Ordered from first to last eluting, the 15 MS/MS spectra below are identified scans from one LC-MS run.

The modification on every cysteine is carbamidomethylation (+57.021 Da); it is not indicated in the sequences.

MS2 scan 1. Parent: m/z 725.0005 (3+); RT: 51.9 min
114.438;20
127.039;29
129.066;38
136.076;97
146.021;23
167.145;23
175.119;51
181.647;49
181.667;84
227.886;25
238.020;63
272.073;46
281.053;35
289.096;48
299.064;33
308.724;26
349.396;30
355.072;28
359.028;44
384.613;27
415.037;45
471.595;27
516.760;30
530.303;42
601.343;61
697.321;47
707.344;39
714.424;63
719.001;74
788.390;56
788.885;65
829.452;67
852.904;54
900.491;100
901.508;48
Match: QCYQQQADNHADIAQNLR
Posterior probability: 0.90
Calculated monoisotopic mass: 2171.9767 Da
Mass error: +1.4 ppm
Residues whose order the peaks leave open: Q1-C2, Y3-H10, Q15-L17
What each peak is: immonium Y (136.076), y1 (175.119), b2-NH3 (272.073), b2 (289.096), y4 (530.303), y5 (601.343), y6 (714.424), parent-H2O^3 (719.001), y14-H2O^2 (788.390), y14-H2O^2+i (788.885), y7 (829.452), y15-NH3^2 (852.904), y8 (900.491)

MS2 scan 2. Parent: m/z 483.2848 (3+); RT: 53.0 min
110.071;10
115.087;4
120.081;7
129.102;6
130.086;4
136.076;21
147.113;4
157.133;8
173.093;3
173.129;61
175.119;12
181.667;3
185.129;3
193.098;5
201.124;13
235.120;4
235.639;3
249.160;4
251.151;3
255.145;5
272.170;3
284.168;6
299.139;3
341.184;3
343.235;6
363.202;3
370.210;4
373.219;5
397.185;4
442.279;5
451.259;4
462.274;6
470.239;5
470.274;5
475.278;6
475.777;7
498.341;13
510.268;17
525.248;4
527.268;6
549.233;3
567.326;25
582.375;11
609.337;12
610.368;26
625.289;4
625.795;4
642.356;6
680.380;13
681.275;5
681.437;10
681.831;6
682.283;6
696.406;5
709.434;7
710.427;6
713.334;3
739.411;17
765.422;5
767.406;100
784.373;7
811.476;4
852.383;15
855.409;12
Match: RLTAPAVPNGQPVK
Posterior probability: 0.90
Calculated monoisotopic mass: 1446.8307 Da
Mass error: +1.3 ppm
Residues whose order the peaks leave open: R1-A4, P5-A6, N9-Q11, P12-V13
What each peak is: y1-H2O (129.102), y1-NH3 (130.086), y1 (147.113), y3 (343.235), y7^2 (370.210), b4 (442.279), a6 (582.375), b6 (610.368), y6 (642.356), a7 (681.437), b7 (709.434), y7 (739.411)
Probably co-isolated: TVSAVFTSR, 2+, precursor 484.26. Ions: y1 (175.119), b2 (201.124), y3 (363.202), y4 (510.268), y5 (609.337), y7 (767.406)

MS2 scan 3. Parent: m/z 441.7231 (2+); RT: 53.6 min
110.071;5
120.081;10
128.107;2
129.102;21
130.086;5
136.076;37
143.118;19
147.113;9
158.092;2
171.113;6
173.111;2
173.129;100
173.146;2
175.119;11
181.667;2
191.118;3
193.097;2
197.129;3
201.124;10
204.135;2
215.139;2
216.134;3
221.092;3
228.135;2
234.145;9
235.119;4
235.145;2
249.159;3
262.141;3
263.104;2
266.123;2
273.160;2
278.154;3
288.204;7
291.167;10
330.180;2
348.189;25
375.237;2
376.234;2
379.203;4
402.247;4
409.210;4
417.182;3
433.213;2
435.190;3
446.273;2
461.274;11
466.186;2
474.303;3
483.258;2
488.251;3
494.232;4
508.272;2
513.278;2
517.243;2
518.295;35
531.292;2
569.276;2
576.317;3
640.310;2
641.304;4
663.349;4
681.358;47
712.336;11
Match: AVAFDTMK
Posterior probability: 0.99
Calculated monoisotopic mass: 881.4317 Da
Mass error: -0.0 ppm
Residues whose order the peaks leave open: A1-V2
What each peak is: immonium F (120.081), y1-H2O (129.102), y1-NH3 (130.086), a2 (143.118), y1 (147.113), b2 (171.113), y2 (278.154), y3 (379.203), parent-NH3^2 (433.213), y4 (494.232), y5 (641.304), y6 (712.336)
Probably co-isolated: SLYGLGGSK, 2+, precursor 441.24. Ions: b2 (201.124), y2 (234.145), y3 (291.167), y4 (348.189), y5 (461.274), y6 (518.295), y7 (681.358)

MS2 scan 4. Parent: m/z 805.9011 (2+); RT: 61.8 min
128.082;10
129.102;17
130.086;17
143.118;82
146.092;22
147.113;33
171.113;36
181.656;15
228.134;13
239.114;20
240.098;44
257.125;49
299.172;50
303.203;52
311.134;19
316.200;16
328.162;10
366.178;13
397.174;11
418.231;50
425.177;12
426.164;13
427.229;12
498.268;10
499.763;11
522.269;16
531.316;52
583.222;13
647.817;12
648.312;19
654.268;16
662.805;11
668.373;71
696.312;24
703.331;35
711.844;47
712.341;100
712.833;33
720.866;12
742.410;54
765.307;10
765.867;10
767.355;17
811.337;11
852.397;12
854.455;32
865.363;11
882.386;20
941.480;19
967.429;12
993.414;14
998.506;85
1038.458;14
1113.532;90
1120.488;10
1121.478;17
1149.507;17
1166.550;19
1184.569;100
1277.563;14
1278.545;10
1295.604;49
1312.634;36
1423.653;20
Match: AVQQADGSWHIDGVK
Posterior probability: 0.99
Calculated monoisotopic mass: 1609.7849 Da
Mass error: +1.7 ppm
Residues whose order the peaks leave open: A1-V2, G13-V14
What each peak is: y1-H2O (129.102), y1-NH3 (130.086), a2 (143.118), y1 (147.113), b2 (171.113), internal-VQ (228.134), internal-QQ (257.125), b3 (299.172), y3 (303.203), internal-QQA (328.162), internal-HID (366.178), y4 (418.231), b4 (427.229), b5 (498.268), y9^2 (499.763), y5 (531.316), y12-H2O^2 (647.817), y12-NH3^2 (648.312), y6 (668.373), y13-H2O^2 (711.844), y13-NH3^2 (712.341), y7 (854.455), y8 (941.480), y9 (998.506), y10 (1113.532), y11-H2O (1166.550), y11 (1184.569), y12-NH3 (1295.604), y12 (1312.634), y13-NH3 (1423.653)

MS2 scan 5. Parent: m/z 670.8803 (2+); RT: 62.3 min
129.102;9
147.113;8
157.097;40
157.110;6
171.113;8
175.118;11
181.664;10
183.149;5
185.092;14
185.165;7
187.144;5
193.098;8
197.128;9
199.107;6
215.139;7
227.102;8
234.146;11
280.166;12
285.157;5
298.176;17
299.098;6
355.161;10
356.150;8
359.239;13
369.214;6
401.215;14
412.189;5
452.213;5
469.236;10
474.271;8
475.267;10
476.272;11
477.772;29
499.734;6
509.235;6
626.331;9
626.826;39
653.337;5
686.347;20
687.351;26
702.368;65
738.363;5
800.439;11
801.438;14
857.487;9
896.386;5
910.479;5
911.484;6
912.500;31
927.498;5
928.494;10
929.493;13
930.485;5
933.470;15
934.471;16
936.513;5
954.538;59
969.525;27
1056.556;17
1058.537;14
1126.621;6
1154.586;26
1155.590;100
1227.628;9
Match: LTTAPGNGAALGGLK
Posterior probability: 0.90
Calculated monoisotopic mass: 1339.7460 Da
Mass error: +0.1 ppm
Residues whose order the peaks leave open: L1-T2, T3-A4, G6-L14
What each peak is: y1-H2O (129.102), y1 (147.113), a2 (187.144), b2-H2O (197.128), b2 (215.139), b3-H2O (298.176), b4-H2O (369.214), y11^2 (477.772), y10 (857.487), y11 (954.538), y13 (1126.621)

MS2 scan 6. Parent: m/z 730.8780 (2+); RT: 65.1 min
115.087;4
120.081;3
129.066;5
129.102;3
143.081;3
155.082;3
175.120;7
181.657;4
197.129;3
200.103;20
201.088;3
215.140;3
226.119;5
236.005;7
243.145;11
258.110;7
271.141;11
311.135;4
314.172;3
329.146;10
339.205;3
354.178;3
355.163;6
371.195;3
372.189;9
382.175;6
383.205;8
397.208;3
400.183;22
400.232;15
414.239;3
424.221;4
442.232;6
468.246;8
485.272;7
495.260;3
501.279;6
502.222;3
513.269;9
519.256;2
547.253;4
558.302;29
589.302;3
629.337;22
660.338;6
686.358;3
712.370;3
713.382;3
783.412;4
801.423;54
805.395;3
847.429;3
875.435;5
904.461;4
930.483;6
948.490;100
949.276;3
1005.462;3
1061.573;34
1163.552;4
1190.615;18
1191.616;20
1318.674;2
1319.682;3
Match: AAGAEIFATAGTPQR
Posterior probability: 0.99
Calculated monoisotopic mass: 1459.7419 Da
Mass error: -0.3 ppm
Residues whose order the peaks leave open: A8-T9, P13-Q14
What each peak is: a2 (115.087), immonium F (120.081), internal-AG (129.066), b2 (143.081), y1 (175.120), b3 (200.103), internal-AE (201.088), internal-PQ (226.119), a4 (243.145), internal-GAE (258.110), b4 (271.141), internal-AEI (314.172), internal-AGAE (329.146), internal-GAEI (371.195), a5 (372.189), b5-H2O (382.175), y3-NH3 (383.205), b5 (400.183), y3 (400.232), a6 (485.272), b6-H2O (495.260), y4 (501.279), b6 (513.269), y5 (558.302), y6 (629.337), b7 (660.338), y14-H2O^2 (686.358), y7-H2O (712.370), y8-H2O (783.412), y8 (801.423), y9-H2O (930.483), y9 (948.490), y10 (1061.573), y11 (1190.615), y11+i (1191.616), y13 (1318.674), y13+i (1319.682)

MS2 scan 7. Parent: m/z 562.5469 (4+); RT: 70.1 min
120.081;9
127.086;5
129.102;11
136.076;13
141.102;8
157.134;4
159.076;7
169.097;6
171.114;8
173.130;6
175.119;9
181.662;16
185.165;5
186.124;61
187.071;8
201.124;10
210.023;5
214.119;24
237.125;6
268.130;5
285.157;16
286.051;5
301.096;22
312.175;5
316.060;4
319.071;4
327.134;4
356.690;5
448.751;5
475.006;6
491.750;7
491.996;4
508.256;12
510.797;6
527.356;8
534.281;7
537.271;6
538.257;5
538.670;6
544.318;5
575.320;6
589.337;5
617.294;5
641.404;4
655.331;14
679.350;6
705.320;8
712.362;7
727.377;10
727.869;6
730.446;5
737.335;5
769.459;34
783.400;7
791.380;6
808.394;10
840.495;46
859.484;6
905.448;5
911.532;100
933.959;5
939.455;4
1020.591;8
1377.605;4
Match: VALPGGDAIGSRPLDM[+15.9949]HQAGLR
Posterior probability: 0.90
Calculated monoisotopic mass: 2246.1590 Da
Mass error: -0.2 ppm
Residues whose order the peaks leave open: V1-A2, G6-I9, G10-S11, R12-H17, Q18-L21
What each peak is: b2 (171.114), y1 (175.119), y19^4 (491.750), y19^4+i (491.996), y5 (544.318), y11^2 (655.331), y13^2 (727.377), y17^2 (905.448), y18^2 (933.959)

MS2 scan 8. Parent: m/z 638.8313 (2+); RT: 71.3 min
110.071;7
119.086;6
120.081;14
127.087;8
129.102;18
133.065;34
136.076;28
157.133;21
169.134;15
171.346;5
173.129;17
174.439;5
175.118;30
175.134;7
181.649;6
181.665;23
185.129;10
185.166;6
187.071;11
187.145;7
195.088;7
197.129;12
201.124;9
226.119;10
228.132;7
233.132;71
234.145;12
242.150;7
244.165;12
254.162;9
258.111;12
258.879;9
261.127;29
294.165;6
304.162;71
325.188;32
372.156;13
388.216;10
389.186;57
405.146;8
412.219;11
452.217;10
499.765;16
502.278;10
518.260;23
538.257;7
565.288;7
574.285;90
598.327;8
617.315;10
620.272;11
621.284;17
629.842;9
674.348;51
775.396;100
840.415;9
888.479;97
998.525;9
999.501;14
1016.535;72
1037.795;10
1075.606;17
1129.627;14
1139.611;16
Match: M[+15.9949]LQLTGVVDER
Posterior probability: 0.99
Calculated monoisotopic mass: 1275.6493 Da
Mass error: -1.0 ppm
Residues whose order the peaks leave open: G6-V7, V8-D9
What each peak is: y1 (175.118), b2-CH4SO (197.129), a2 (233.132), internal-LQ (242.150), b2 (261.127), y2 (304.162), b3-CH4SO (325.188), b3-NH3 (372.156), b3 (389.186), y9-H2O^2 (499.765), b4 (502.278), y4 (518.260), y6 (674.348), y7 (775.396), y8 (888.479), y9-H2O (998.525), y9-NH3 (999.501), y9 (1016.535), y10 (1129.627)

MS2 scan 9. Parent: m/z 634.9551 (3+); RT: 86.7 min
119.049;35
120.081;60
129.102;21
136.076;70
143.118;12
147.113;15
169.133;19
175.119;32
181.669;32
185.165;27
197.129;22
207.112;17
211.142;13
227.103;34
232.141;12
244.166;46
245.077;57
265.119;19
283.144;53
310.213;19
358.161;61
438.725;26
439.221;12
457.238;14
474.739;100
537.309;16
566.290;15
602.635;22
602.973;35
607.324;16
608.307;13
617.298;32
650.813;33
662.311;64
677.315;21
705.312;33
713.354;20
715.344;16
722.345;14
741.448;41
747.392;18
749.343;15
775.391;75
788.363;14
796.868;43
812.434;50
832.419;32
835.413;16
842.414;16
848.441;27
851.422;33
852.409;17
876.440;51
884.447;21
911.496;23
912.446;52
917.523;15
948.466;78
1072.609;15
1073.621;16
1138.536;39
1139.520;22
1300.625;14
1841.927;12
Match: YFYESFTDKDEFVGR
Posterior probability: 0.99
Calculated monoisotopic mass: 1901.8472 Da
Mass error: -2.0 ppm
Residues whose order the peaks leave open: Y1-F2, S5-K9, E11-V13
What each peak is: immonium F (120.081), immonium Y (136.076), y1 (175.119), y2 (232.141), a2 (283.144), y5 (607.324), y11^2 (650.813), y6-NH3 (705.312), y12^2 (715.344), y6 (722.345), y13-NH3^2 (788.363), y13^2 (796.868), y7-H2O (832.419), y11 (1300.625)

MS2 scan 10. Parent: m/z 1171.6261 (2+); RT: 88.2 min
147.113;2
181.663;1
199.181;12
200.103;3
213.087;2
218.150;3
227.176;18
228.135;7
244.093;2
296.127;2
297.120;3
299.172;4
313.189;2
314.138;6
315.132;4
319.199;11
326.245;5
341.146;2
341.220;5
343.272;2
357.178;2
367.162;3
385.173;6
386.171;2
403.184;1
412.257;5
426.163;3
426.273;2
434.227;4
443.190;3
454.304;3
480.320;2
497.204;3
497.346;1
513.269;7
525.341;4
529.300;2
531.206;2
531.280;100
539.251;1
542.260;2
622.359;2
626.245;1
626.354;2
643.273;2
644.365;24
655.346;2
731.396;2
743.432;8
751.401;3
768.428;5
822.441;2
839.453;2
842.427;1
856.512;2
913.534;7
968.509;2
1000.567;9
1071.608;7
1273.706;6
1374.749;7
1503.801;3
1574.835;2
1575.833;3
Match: ILVQANEAETTTASGLVIPDTAK
Posterior probability: 0.99
Calculated monoisotopic mass: 2341.2377 Da
Mass error: -0.0 ppm
Residues whose order the peaks leave open: N6-E7
What each peak is: y1 (147.113), a2 (199.181), internal-QA (200.103), internal-PD (213.087), y2 (218.150), b2 (227.176), internal-VQ (228.135), internal-NE (244.093), internal-PDT-H2O (296.127), internal-ANE-H2O (297.120), internal-VQA (299.172), internal-PDT (314.138), internal-ANE (315.132), y3 (319.199), b3 (326.245), internal-LVQ (341.220), internal-PDTA (385.173), internal-ANEA (386.171), internal-AETT (403.184), internal-LVQA (412.257), y4 (434.227), internal-QANE (443.190), b4 (454.304), a5 (497.346), y5-H2O (513.269), b5 (525.341), y5 (531.280), b6-NH3 (622.359), y6-H2O (626.354), y6 (644.365), y7 (743.432), b7-NH3 (751.401), b7 (768.428), b8-NH3 (822.441), y8 (856.512), y9 (913.534), b9 (968.509), y10 (1000.567), y11 (1071.608), y13 (1273.706), y14 (1374.749), y15 (1503.801), y16 (1574.835), y16+i (1575.833)

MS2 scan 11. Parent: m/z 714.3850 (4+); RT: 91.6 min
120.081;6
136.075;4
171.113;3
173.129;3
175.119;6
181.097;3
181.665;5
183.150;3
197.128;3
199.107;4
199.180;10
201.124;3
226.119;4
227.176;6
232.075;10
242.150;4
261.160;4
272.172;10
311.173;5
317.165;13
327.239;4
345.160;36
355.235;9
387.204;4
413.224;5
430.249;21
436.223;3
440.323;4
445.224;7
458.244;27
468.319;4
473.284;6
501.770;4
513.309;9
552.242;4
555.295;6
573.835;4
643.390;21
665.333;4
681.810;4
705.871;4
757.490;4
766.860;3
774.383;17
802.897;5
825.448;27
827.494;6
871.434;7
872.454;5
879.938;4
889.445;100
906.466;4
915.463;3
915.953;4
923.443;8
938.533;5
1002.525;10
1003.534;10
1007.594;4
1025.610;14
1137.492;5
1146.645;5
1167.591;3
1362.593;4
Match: ILAGLPDQRPDEGQGGPGAPTLAGLQVAR
Posterior probability: 0.90
Calculated monoisotopic mass: 2853.5097 Da
Mass error: +0.4 ppm
Residues whose order the peaks leave open: A3-G4, P6-G16, P17-G18, P20-A23, G24-L25, Q26-A28
What each peak is: y1 (175.119), a2 (199.180), internal-PGA (226.119), b2 (227.176), internal-LAG (242.150), a4 (327.239), b4 (355.235), a5 (440.323), b5 (468.319), y4 (473.284), y10^2 (513.309), y6 (643.390), b16^2 (802.897), b18-NH3^2 (871.434), b18^2 (879.938), b19-H2O^2 (906.466), b19^2 (915.463), y10-H2O (1007.594), y10 (1025.610)

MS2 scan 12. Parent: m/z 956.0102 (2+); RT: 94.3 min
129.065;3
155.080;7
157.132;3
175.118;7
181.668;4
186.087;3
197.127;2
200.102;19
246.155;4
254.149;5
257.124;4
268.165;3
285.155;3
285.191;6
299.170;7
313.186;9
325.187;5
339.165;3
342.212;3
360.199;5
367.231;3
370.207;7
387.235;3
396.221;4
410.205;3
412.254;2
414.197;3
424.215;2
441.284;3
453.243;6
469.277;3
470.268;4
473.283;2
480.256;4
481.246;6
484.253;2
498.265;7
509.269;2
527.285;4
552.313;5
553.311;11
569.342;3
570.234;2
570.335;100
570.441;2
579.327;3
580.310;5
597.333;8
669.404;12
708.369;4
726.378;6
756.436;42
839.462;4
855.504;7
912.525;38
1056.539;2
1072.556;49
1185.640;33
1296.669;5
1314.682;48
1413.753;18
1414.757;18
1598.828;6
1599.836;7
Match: GAALGQVELCGVSVPLNAR
Posterior probability: 0.99
Calculated monoisotopic mass: 1910.0044 Da
Mass error: +0.8 ppm
Residues whose order the peaks leave open: G1-A2
What each peak is: b2 (129.065), y1 (175.118), internal-GQ (186.087), internal-VP (197.127), b3 (200.102), y2 (246.155), internal-GQV (285.155), a4 (285.191), internal-LGQ (299.170), b4 (313.186), internal-PLN (325.187), a5 (342.212), y3 (360.199), b5 (370.207), internal-PLNA (396.221), internal-GQVE (414.197), a6 (470.268), y4 (473.283), b6-H2O (480.256), b6 (498.265), y5-NH3 (553.311), a7 (569.342), y5 (570.335), b7-H2O (579.327), b7-NH3 (580.310), b7 (597.333), y6 (669.404), b8-H2O (708.369), b8 (726.378), y7 (756.436), b9 (839.462), y8 (855.504), y9 (912.525), y10 (1072.556), y11 (1185.640), y12-H2O (1296.669), y12 (1314.682), y13 (1413.753), y13+i (1414.757), y15 (1598.828), y15+i (1599.836)

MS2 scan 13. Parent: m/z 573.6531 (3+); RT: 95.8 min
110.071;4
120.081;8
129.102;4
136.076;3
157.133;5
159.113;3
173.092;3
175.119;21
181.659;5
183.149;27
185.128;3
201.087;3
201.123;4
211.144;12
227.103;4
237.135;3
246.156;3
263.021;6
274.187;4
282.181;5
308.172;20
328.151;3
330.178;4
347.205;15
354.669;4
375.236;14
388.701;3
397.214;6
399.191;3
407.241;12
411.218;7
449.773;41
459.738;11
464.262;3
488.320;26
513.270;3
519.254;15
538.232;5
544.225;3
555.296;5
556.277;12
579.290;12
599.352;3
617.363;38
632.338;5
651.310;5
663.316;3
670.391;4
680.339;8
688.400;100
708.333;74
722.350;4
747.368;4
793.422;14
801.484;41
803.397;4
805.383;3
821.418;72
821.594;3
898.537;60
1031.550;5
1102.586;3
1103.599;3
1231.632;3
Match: AVHVGDELPLAELTVR
Posterior probability: 0.99
Calculated monoisotopic mass: 1717.9363 Da
Mass error: +0.7 ppm
Residues whose order the peaks leave open: A1-H3
What each peak is: immonium H (110.071), internal-LA-CO (157.133), internal-AE-CO (173.092), y1 (175.119), internal-LP-CO (183.149), internal-LA (185.128), internal-AE (201.087), internal-TV (201.123), internal-LP (211.144), internal-VH (237.135), y2 (274.187), internal-PLA (282.181), b3 (308.172), b7^2 (354.669), y3 (375.236), b4 (407.241), y8^2 (449.773), b9^2 (459.738), b5 (464.262), y4 (488.320), b6 (579.290), y5-H2O (599.352), y5 (617.363), y6-H2O (670.391), a7 (680.339), y6 (688.400), b7 (708.333), a8 (793.422), y7 (801.484), b8 (821.418), y8 (898.537), b10 (1031.550), b11 (1102.586), b11+i (1103.599), b12 (1231.632)

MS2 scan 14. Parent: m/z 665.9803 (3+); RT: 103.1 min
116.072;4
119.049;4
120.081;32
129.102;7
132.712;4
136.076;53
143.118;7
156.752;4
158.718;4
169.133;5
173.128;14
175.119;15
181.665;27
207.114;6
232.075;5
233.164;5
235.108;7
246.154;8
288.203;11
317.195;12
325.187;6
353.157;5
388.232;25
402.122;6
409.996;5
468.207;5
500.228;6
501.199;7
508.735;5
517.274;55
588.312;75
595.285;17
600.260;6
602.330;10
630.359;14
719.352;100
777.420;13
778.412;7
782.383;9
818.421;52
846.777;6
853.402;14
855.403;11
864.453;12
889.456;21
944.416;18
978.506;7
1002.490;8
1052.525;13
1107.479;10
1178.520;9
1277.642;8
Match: VDGNDVLACYAVMAEAAAR
Posterior probability: 0.99
Calculated monoisotopic mass: 1994.9190 Da
Mass error: +0.0 ppm
Residues whose order the peaks leave open: V1-D5, L7-C9
What each peak is: immonium Y (136.076), y1 (175.119), internal-YA-CO (207.114), internal-AC (232.075), internal-YA (235.108), y2 (246.154), y3 (317.195), y4 (388.232), b5 (501.199), y5 (517.274), y6 (588.312), b6 (600.260), y7 (719.352), y8 (818.421), y9 (889.456), b9 (944.416), y10 (1052.525), b10 (1107.479), b11 (1178.520)

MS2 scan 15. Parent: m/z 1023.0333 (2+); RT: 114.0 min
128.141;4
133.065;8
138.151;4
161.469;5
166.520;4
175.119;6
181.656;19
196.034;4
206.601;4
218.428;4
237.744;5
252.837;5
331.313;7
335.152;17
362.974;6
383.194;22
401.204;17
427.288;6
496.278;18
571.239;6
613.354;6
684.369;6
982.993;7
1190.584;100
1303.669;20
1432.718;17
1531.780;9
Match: DALTLVEIPALAISSTDCR
Posterior probability: 0.90
Calculated monoisotopic mass: 2044.0511 Da
Mass error: +0.5 ppm
Residues whose order the peaks leave open: D1-T4, P9-D17
What each peak is: y1 (175.119), y2 (335.152), b4-H2O (383.194), b4 (401.204), b5-H2O (496.278), b6 (613.354), y11 (1190.584), y12 (1303.669), y13 (1432.718), y14 (1531.780)

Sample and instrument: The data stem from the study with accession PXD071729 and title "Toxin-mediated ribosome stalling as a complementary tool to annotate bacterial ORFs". Species sampled: Mycobacterium tuberculosis H37Rv. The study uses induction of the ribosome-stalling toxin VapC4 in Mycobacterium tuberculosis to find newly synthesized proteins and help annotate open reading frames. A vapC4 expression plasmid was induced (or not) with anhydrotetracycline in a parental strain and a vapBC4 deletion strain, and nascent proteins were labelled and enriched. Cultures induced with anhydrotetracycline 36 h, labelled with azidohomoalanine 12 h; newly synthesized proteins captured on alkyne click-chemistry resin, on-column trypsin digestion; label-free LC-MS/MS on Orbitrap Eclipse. Protein cleavage by trypsin. The experiment used Orbitrap Eclipse as its mass spectrometer.